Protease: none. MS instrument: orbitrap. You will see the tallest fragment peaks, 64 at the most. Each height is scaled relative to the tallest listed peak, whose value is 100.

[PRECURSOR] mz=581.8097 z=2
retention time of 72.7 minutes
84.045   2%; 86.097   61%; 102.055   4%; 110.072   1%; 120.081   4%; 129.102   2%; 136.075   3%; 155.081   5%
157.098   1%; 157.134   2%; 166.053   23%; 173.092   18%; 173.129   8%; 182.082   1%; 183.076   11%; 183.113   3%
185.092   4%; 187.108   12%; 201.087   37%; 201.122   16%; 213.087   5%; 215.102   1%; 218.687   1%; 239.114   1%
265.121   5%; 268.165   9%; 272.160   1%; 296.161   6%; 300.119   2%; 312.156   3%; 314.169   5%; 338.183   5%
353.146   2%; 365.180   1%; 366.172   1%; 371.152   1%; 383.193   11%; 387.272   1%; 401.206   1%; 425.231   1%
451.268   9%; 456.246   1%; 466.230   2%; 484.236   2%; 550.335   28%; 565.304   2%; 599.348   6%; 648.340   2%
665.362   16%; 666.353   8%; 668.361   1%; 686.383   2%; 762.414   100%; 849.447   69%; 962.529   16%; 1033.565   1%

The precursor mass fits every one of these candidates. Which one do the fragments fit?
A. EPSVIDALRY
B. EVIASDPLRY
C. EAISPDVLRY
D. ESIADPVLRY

EAISPDVLRY, option C. The number of matched b and y ions is 4 for A, 4 for B, 13 for C and 7 for D.

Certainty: secure, 99%
Interpreted peaks: 84.05 = imm(E-H2O), 86.10 = imm(L/I), 102.06 = a(1), 136.08 = imm(Y), 157.10 = int SP-CO, 173.09 = a(2), 173.13 = int IS-CO, 182.08 = y(1), 183.08 = b(2)-H2O, 183.11 = int IS-H2O, 185.09 = int SP, 187.11 = int DV-CO, 201.09 = b(2), 201.12 = int IS, 213.09 = int PD, 215.10 = int DV, 272.16 = int AIS, 296.16 = b(3)-H2O, 300.12 = int SPD, 312.16 = int PDV, 314.17 = b(3), 338.18 = y(2), 383.19 = b(4)-H2O, 401.21 = b(4), 425.23 = y(7)²⁺, 451.27 = y(3), 550.34 = y(4), 648.34 = y(5)-NH3, 665.36 = y(5), 762.41 = y(6), 849.45 = y(7), 962.53 = y(8), 1033.57 = y(9)